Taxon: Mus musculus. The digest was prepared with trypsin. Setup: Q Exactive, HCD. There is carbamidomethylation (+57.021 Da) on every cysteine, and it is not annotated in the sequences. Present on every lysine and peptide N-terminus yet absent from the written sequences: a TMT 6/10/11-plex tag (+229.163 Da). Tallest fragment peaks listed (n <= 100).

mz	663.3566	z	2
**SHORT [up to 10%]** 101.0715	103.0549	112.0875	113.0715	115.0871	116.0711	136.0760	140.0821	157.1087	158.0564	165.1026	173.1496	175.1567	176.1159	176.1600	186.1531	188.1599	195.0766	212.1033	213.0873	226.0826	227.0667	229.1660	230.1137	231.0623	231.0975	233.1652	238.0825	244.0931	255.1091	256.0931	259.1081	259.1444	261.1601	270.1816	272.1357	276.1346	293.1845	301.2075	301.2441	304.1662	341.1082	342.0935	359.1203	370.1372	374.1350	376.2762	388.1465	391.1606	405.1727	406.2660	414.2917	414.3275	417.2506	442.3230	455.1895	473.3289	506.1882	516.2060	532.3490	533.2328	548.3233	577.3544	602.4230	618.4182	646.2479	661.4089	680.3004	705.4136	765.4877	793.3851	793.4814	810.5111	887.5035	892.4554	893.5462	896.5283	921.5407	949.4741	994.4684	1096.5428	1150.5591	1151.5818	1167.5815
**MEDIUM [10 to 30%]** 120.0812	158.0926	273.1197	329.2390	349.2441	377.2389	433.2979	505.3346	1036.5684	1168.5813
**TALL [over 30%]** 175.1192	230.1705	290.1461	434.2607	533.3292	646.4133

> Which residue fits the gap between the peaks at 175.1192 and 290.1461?
Subtraction gives 115.0269, which matches the residue mass of aspartate (D) (115.0269).

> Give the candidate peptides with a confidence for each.
1) FGVLFQDDR, near certain, 99%

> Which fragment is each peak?
101.0715	imm(Q)
112.0875	imm(R-NH3)
120.0812	imm(F)
157.1087	y1-H2O
158.0926	y1-NH3
175.1192	y1
230.1705	cleaved tag
231.0623	internal DD
233.1652	internal LF-CO
244.0931	internal QD
261.1601	internal LF
270.1816	internal GVL
272.1357	y2-H2O
273.1197	y2-NH3
276.1346	internal FQ
290.1461	y2
349.2441	a1
359.1203	internal QDD
377.2389	b1
388.1465	y3-NH3
391.1606	internal FQD
405.1727	y3
406.2660	a2
417.2506	internal GVLF
434.2607	b2
505.3346	a3
506.1882	internal FQDD
516.2060	y4-NH3
533.2328	y4
533.3292	b3
618.4182	a4
646.4133	b4
680.3004	y5
765.4877	a5
793.3851	y6
793.4814	b5
892.4554	y7
893.5462	a6
921.5407	b6
949.4741	y8
1036.5684	b7

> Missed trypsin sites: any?
Missed cleavages: none.